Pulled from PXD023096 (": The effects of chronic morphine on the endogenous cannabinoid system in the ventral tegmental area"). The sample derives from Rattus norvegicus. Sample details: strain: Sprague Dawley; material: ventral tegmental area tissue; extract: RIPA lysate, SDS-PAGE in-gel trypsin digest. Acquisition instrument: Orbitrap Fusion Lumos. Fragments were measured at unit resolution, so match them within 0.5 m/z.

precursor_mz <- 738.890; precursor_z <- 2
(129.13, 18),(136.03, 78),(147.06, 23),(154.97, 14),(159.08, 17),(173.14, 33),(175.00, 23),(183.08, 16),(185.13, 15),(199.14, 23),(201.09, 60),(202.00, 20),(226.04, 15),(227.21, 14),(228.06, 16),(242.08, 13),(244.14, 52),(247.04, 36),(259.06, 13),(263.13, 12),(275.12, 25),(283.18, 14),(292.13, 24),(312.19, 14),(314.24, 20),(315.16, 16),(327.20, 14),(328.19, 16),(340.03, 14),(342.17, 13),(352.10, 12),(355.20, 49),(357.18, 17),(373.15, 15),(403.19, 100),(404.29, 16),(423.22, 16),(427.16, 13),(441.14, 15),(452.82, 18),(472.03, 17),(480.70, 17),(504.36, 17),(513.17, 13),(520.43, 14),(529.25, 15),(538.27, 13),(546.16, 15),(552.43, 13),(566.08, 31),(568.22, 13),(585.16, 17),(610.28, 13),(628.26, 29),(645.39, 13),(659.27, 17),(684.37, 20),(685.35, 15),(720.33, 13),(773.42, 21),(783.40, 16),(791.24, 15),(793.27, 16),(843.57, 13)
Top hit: (-nh3)-QYQYQVVLVEPK [99%]
Modified residues: ammonia loss on the N-terminus | Chemical formula: C70H105N15O20 | From protein: 2',3'-cyclic-nucleotide 3'-phosphodiesterase (Cnp, P13233) | Location: 139-150
Fragment assignments:
ion	m/z
y1	147.06
y2	244.14
y3	373.15
y4	472.03
y5	585.16
y6	684.37
y7	783.40
b2	275.12
b3	403.19
b4	566.08
b6	793.27
y1-H2O	129.13
y2-H2O	226.04
y3-H2O	355.20
a2	247.04
a4 or y9(2+)	538.27
imm. Y	136.03
b3+i	404.29